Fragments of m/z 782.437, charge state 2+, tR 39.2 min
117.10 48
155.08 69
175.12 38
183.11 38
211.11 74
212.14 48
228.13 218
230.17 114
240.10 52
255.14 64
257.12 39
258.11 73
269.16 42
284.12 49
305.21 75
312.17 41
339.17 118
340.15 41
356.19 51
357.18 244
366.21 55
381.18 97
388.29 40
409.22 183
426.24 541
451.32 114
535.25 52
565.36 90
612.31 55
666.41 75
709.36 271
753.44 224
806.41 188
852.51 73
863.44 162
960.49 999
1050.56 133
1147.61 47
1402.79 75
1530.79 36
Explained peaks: 451.32 is y1; 565.36 is y2; 666.41 is y3; 753.44 is y4; 852.51 is y5; 228.13 is b2; 357.18 is b3; 211.11 is b2-NH3; 339.17 is b3-H2O; 340.15 is b3-NH3; 356.19 is VQQ internal; 305.21 is intact tag
Candidate: VQEVQQVSTNK[+304.2071]
Confidence in the match: very strong
Molecular formula: C60[13C]7H115N17[15N]2O23 | Explained intensity: 28% | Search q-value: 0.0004 | Protein's organism: Mus musculus | Order taken from the database: V1-Q2, V4-Q6

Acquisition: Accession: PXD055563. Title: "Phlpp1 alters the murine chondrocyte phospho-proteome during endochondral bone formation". The analysed material came from Mus musculus. Sample conditions: material: chondrocytes; extract: total protein (unenriched); fraction: 02. Protease for the digest: trypsin. Instrument = Orbitrap Fusion Lumos.